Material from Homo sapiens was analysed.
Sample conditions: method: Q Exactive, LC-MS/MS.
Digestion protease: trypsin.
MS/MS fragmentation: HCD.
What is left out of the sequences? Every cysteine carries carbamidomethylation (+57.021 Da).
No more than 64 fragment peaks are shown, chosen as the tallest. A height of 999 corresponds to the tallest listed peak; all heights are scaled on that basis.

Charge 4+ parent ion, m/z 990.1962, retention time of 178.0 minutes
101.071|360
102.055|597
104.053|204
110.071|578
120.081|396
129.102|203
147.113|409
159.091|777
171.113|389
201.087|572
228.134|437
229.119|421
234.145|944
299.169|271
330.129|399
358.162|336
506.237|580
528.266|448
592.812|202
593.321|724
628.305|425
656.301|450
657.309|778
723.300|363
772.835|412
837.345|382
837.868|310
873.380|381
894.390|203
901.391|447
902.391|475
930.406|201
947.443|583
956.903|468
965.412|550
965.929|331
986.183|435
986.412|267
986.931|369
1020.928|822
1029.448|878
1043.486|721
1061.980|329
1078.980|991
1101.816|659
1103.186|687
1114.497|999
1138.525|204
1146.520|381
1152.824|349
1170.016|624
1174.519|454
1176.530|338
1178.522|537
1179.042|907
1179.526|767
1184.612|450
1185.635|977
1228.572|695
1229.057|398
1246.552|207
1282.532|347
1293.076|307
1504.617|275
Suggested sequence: VAEDLESEGLMAEEVQAVQQQEVYGM(ox)MPRDETDSK
Reliability: weak
Not ruled out: VAEDLESEGLMAEEVQAVQQQEVYGMM(ox)PRDETDSK - weak
Localization is not certain.
Protein: Spectrin alpha chain, non-erythrocytic 1 (SPTAN1, Q13813)
Location: 1153-1187
Taxon: Homo sapiens
Identified fragments, assuming the first:
y19(2+): 1114.497
y18(2+): 1078.980
y2: 234.145
y17(2+): 1029.448
y17-NH3(2+): 1020.928
b6: 657.309
b10: 1043.486
y20-NH3(2+): 1170.016
imm E: 102.055
y8: 947.443
internal AE: 201.087
y16(2+): 965.412
y20(2+): 1178.522
y16-NH3(2+): 956.903
b11: 1174.519
b5: 528.266
y15(2+): 901.391
internal VQ: 228.134
internal DL: 229.119
y13(2+): 772.835
y1: 147.113
internal AEE: 330.129
b2: 171.113
y14(2+): 837.345
b8: 873.380
y12(2+): 723.300
imm Q: 101.071
y11: 1282.532
internal EDL: 358.162
internal VQA: 299.169
imm M: 104.053
y1-H2O: 129.102
b9: 930.406